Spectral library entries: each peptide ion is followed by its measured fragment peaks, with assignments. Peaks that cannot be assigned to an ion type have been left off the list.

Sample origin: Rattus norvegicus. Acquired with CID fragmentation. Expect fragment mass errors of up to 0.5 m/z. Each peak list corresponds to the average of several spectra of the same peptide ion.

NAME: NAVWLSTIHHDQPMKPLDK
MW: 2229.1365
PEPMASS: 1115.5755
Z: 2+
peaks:
1042.5/100 = b18++
1274.5/46 = b11
1402.6/35 = b12
1758.8/29 = b15
1275.7/25 = b11 isotope
1403.6/20 = b12 isotope
1345.6/20 = y11
472.4/18 = y4
828.5/16 = y7
973.8/15 = y16++
1022.6/12 = b9
1346.6/11 = y11 isotope
1208.5/10 = y10
938.5/10 = y8-H2O
1023.6/9 = b9 isotope
1071.5/9 = y9
880.3/9 = y15++ or b15++
985.2/9 = b17++
956.4/8 = y8
810.5/7 = y7-H2O
1646.7/7 = y14
1630.8/7 = b14
1647.8/6 = y14 isotope
1159.5/6 = b10
1072.7/6 = y9 isotope
1209.6/6 = y10 isotope
829.5/5 = y7 isotope
1385.7/5 = b12-NH3
1631.7/5 = b14 isotope
1559.7/5 = y13
1458.7/5 = y12
1327.6/5 = y11-H2O
1256.7/4 = b11-H2O
867.5/4 = b8-H2O
584.3/4 = b5
567.4/4 = b5-NH3
1560.8/4 = y13 isotope
823.9/4 = y14++
1005.5/4 = b9-NH3
Probability: 99%

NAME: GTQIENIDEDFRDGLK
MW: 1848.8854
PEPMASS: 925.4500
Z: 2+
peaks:
735.4/100 = y6
979.4/49 = y8
736.6/43 = y6 isotope
1094.4/40 = y9
871.4/38 = b8
1533.5/38 = b13
1534.6/28 = b13 isotope
1321.6/28 = y11
916.6/25 = prec-H2O++
1095.5/22 = y9 isotope
980.5/21 = y8 isotope
850.5/21 = y7
739.3/21 = b7-NH3
1322.6/20 = y11 isotope
961.4/15 = y8-H2O
782.6/15 = y13++
1450.6/13 = y12
317.2/13 = y3
756.3/12 = b7
1207.5/11 = y10
1076.4/11 = y9-H2O
1703.7/11 = b15
738.3/9 = b7-H2O
1451.6/9 = y12 isotope
626.3/9 = b6-NH3
1115.4/9 = b10
1704.8/9 = b15 isotope
833.4/9 = y7-NH3
661.5/9 = y11++
1304.6/8 = y11-NH3
1208.5/8 = y10 isotope
726.1/8 = y12++
846.5/8 = y14++
1433.5/8 = y12-NH3
1432.6/7 = y12-H2O
740.3/7 = b7-NH3 isotope
588.4/7 = y5
1418.7/7 = b12
1516.6/6 = b13-NH3
1303.5/6 = y11-H2O
1434.6/6 = y12-NH3 isotope
1419.6/6 = b12 isotope
1116.3/6 = b10 isotope
834.5/5 = y7-NH3 isotope
Probability: 99%

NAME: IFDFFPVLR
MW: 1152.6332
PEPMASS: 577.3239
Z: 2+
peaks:
893.5/100 = y7
484.4/62 = y4
631.5/42 = y5
894.5/40 = y7 isotope
778.5/26 = y6
670.2/24 = b5
523.2/16 = b4
261.1/14 = b2
233.2/13 = a2
376.2/12 = b3
632.5/12 = y5 isotope
495.2/12 = a4
485.4/12 = y4 isotope
671.3/11 = b5 isotope
568.5/11 = prec-H2O++
779.5/9 = y6 isotope
505.2/6 = b4-H2O
1040.7/5 = y8
524.2/4 = b4 isotope
979.5/3 = b8
377.1/3 = b3 isotope
Probability: 99%

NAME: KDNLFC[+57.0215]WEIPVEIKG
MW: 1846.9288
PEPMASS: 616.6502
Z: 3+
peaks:
604.0/100 = b9++
642.4/98 = y6
823.1/93 = b13++
321.8/29 = y6++
591.8/25 = b14+++
643.4/21 = y6 isotope
755.5/19 = y7
1206.5/18 = b9
547.4/17 = b8++
946.4/13 = b7-H2O
601.3/10 = b5-NH3
1093.4/10 = b8
378.3/8 = y7++
1094.5/8 = b8 isotope
884.4/7 = y8
204.2/7 = y2
471.4/7 = b4
1207.6/6 = b9 isotope
702.1/6 = b11++
689.5/6 = y11++
756.4/6 = y7 isotope
482.7/5 = b7++
Probability: 99%

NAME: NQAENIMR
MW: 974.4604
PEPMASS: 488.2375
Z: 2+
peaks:
733.4/100 = y6
662.4/25 = y5
243.1/20 = b2
734.4/14 = y6 isotope
226.1/12 = b2-NH3
306.2/11 = y2
533.3/10 = y4
314.2/9 = b3
175.2/7 = y1
670.4/4 = b6
663.3/4 = y5 isotope
784.3/4 = b7-NH3
801.4/3 = b7
431.3/3 = y7++
419.3/3 = y3
225.1/3 = b2-H2O
715.4/3 = y6-H2O
297.2/3 = b3-NH3
534.3/2 = y4 isotope
802.4/2 = b7 isotope
716.5/1 = y6-H2O isotope
Probability: 99%